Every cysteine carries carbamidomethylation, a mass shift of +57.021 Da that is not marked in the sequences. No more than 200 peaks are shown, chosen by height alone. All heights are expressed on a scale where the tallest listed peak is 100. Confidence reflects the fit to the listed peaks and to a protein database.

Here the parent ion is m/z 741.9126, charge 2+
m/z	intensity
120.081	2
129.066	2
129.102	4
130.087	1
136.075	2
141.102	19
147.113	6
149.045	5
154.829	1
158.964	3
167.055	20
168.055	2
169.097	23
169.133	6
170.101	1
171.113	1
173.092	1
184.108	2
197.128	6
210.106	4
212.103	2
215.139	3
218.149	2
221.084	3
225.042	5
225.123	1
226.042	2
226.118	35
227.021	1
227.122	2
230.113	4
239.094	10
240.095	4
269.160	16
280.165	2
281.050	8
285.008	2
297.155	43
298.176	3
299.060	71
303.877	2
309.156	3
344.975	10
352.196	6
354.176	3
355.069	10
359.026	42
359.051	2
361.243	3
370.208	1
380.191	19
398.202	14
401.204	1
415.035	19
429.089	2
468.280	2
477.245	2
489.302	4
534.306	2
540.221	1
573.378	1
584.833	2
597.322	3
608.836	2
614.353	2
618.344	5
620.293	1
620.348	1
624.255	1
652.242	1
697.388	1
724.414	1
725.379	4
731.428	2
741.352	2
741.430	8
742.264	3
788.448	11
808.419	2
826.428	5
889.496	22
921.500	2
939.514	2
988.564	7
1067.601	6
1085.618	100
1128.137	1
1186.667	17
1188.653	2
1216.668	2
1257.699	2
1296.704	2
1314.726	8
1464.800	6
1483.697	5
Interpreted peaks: 147.11 [y1 +K], 361.24 [y3 +TL], 489.30 [y4 +Q], 618.34 [y5 +E], 731.43 [y6 +L], 788.45 [y7 +G], 889.50 [y8 +T], 988.56 [y9 +V], 1085.62 [y10 +P], 1186.67 [y11 +T], 1257.70 [y12 +A], 1314.73 [y13 +G], 169.10 [b2 +(+26.02)-AA], 226.12 [b3 +G], 297.16 [b4 +A], 398.20 [b5 +T], 129.10 [y1-H2O], 130.09 [y1-NH3], 1067.60 [y10-H2O], 534.31 [y10-H2O^2], 584.83 [y11-H2O^2], 620.35 [y12-H2O^2], 1296.70 [y13-H2O], 380.19 [b5-H2O], 477.25 [b6-H2O], 141.10 [a2], 269.16 [a4], 370.21 [a5], 129.07 [internal AG], 169.13 [internal PV-CO], 171.11 [internal GL], 173.09 [internal AT], 197.13 [internal PV], 212.10 [internal QT-H2O], 215.14 [internal TL], 230.11 [internal QT], 280.17 [internal TPV-H2O], 298.18 [internal TPV], 401.20 [internal TGLE], 468.28 [internal PVTGL], 597.32 [internal PVTGLE], 170.10 [b2 iso1], 227.12 [b3 iso1]
Hits:
#1 (+26.02)-AAGATPVTGLEQTLK - 90%
Error: +1.1 ppm
Intensity explained: 58%
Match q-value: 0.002
Protein match: Uncharacterized protein (NVIE_1457, A0A060HQ44)
Location: 75-89
Observed mass: 1481.811 Da
Order taken from the database: A1-A2, T13-L14

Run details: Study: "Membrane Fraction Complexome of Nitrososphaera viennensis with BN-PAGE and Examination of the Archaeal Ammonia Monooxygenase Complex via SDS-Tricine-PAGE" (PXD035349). The analysed material came from Nitrososphaera viennensis EN76. Experimental condition: strain: EN76; material: membrane fraction; medium: freshwater medium with ammonium chloride and pyruvate; setting: continuous bioreactor culture; extract: n-dodecyl-beta-D-maltoside solubilised membrane proteins, gel bands. The proteins underwent trypsin digestion. The instrument was Q Exactive HF. The peak lists were processed by MaxQuant, which moves fragments of known charge to their 1+ m/z.